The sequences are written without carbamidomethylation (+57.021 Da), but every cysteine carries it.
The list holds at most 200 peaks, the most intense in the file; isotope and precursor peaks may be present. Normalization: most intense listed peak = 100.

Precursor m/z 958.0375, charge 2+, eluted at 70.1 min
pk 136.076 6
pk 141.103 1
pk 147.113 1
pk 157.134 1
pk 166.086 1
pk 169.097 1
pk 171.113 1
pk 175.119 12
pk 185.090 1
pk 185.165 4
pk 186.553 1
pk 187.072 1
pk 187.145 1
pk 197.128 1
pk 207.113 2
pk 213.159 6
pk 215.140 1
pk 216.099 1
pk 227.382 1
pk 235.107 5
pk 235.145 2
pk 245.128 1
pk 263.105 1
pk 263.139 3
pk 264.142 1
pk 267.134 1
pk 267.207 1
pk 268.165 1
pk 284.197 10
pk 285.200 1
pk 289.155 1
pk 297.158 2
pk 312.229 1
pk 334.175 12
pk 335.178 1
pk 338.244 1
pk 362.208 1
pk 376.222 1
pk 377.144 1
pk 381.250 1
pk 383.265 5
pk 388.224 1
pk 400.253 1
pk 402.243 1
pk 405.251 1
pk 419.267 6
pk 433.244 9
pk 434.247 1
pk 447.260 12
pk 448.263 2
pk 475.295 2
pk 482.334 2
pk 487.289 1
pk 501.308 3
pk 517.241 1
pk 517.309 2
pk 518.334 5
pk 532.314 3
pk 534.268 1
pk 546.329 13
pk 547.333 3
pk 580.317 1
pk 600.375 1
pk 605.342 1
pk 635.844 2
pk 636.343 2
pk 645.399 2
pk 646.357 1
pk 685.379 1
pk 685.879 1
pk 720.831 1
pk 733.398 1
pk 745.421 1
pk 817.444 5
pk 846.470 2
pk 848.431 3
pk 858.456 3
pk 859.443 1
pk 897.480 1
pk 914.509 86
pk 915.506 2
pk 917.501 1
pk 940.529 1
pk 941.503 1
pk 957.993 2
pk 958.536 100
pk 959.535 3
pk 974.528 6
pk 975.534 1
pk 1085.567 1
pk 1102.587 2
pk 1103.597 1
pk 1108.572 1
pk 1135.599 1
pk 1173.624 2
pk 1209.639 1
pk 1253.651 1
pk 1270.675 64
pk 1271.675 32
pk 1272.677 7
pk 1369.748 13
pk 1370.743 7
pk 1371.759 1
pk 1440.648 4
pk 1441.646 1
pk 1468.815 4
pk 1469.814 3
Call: LVAYVVPAQGATVEASALR
Confidence: 99%
Modified residues: none; Calculated monoisotopic mass: 1914.0575 Da; Explained intensity: 52%; Source protein: Non-ribosomal peptide synthase (MXAN_4532, Q1D3S3); Position in protein: 1981-1999; Residues the ladder does not order: L1-V2, A15-L18
Peak annotations: 136.076 Y immonium, 141.103 PA-CO internal, 169.097 PA internal, 171.113 VA internal, 175.119 y1, 185.165 a2, 197.128 VP internal, 207.113 AY-CO internal, 213.159 b2, 235.107 AY internal, 235.145 YV-CO internal, 263.139 YV internal, 264.142 YV internal+i, 268.165 VPA internal, 284.197 b3, 285.200 b3+i, 297.158 PAQ internal, 334.175 VAY internal, 335.178 VAY internal+i, 362.208 YVV internal, 419.267 a4, 433.244 VAYV internal, 434.247 VAYV internal+i, 447.260 b4, 448.263 b4+i, 517.309 y5, 518.334 a5, 546.329 b5, 547.333 b5+i, 635.844 y13^2, 636.343 y13^2+i, 645.399 b6, 646.357 y6, 685.379 y14^2, 685.879 y14^2+i, 745.421 y7, 846.470 y8, 917.501 y9, 974.528 y10, 975.534 y10+i, 1085.567 y11-NH3, 1102.587 y11, 1103.597 y11+i, 1173.624 y12, 1253.651 y13-NH3, 1270.675 y13, 1271.675 y13+i, 1272.677 y13+2i, 1369.748 y14, 1370.743 y14+i, 1468.815 y15, 1469.814 y15+i

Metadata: The biological material was derived from Myxococcus xanthus DK 1622. Sample details: strain: DK1622 derivative. Protein cleavage by trypsin. The mass spectrometer used for acquisition was Q Exactive.